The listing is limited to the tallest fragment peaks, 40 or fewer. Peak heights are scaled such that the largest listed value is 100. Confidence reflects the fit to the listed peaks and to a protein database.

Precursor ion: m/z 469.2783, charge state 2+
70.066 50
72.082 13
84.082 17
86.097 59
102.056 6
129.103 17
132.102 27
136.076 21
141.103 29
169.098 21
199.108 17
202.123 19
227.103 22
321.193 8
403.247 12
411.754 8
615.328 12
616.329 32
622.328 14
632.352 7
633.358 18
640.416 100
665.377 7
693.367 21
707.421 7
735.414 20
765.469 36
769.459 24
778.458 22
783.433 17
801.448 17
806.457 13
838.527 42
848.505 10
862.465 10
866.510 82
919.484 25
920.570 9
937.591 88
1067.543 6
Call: APEPRAALL
Posterior probability: 0.99
Theoretical neutral mass: 936.5393 Da
Precursor mass error: +3.0 ppm
Bond coverage: 6 of 8
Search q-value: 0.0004
From protein: UDP-N-acetylhexosamine pyrophosphorylase-like protein 1 (UAP1L1, Q3KQV9)
Fragment ions: 640.416 is y6 | 866.510 is y8 | 86.097 is imm. L/I | 70.066 is imm. P | 141.103 is a2 | 132.102 is y1 | 769.459 is y7 | 227.103 is internal-PE | 778.458 is a8 | 693.367 is b7 | 169.098 is b2 | 199.108 is internal-PE-28 | 622.328 is b6 | 806.457 is b8 | 848.505 is y8-18 | 665.377 is a7 | 102.056 is imm. E

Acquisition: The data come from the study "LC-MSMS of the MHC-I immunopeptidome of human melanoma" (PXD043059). Sample origin: Homo sapiens. Recorded for this sample: extract: MHC class I immunoprecipitated peptides. The experiment did not involve protease digestion of the sample. Instrument of acquisition: orbitrap.